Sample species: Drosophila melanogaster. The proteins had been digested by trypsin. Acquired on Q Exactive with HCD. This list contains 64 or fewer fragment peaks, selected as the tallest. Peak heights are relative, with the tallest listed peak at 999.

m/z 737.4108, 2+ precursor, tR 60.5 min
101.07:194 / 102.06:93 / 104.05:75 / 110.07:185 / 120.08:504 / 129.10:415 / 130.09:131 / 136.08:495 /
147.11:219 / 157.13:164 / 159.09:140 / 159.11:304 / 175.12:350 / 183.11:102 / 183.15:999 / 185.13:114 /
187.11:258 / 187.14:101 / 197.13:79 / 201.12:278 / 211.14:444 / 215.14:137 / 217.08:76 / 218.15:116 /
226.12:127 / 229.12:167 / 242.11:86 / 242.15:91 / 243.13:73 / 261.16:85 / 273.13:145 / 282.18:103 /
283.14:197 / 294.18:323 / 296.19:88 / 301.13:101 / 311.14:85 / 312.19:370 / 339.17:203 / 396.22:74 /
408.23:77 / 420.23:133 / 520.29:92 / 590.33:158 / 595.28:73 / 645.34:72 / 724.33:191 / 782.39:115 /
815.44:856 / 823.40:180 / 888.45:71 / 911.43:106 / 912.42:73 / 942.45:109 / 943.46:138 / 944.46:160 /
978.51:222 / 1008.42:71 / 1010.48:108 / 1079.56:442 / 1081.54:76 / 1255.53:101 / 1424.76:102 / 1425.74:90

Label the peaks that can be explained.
{"y1": 147.11, "y2": 218.15, "y4": 420.23, "y6": 590.33, "y8": 815.44, "y8^2": 408.23, "y9": 978.51, "y10": 1079.56, "y12^2": 645.34, "b2": 185.13, "b3": 282.18, "y1-H2O": 129.10, "y1-NH3": 130.09, "y2-NH3": 201.12, "a2": 157.13, "internal-GLA": 242.15, "internal-PQG": 283.14, "internal-PIT-H2O": 294.18, "internal-PIT": 312.19, "internal-PQGL": 396.22, "imm. Q": 101.07, "imm. M": 104.05, "imm. Y": 136.08}

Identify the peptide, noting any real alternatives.
LAPITYPQGLAMAK
Assignment confidence: 99%